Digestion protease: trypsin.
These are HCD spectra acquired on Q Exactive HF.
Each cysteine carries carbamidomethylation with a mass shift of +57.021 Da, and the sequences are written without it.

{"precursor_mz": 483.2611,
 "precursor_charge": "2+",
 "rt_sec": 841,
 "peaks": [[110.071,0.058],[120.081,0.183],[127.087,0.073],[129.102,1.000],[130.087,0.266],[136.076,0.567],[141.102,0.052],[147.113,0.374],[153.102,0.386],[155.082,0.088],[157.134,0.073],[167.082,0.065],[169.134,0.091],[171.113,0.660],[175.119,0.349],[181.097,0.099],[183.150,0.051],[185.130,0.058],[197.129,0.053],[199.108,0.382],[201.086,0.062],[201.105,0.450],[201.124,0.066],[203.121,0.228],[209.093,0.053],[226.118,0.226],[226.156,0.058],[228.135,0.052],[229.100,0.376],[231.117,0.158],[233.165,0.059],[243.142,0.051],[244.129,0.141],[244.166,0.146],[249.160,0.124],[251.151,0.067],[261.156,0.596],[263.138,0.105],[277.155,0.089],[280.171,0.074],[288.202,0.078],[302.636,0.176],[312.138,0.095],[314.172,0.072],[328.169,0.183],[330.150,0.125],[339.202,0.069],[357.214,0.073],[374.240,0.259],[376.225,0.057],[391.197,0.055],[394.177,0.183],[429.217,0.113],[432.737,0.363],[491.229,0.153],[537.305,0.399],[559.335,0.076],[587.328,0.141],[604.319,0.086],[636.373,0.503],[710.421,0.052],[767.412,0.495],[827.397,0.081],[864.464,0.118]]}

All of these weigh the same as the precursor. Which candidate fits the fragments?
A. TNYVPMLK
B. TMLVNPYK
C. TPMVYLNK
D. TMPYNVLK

TPMVYLNK, option C.

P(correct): 99%
Peak annotations:
129.102  y1-18
130.087  y1-17
136.076  Y immonium
147.113  y1
171.113  a2
181.097  b2-18
199.108  b2
201.105  PM-28 internal
203.121  MV-28 internal
228.135  LN internal
229.100  PM internal
231.117  MV internal
244.129  y2-17
249.160  YL-28 internal
261.156  y2
263.138  VY internal
277.155  YL internal
312.138  b3-18
328.169  PMV internal
330.150  b3
357.214  y3-17
374.240  y3
376.225  VYL internal
391.197  YLN internal
394.177  MVY internal
429.217  b4
432.737  y7^2
491.229  PMVY internal
537.305  y4
604.319  PMVYL internal
636.373  y5
767.412  y6
864.464  y7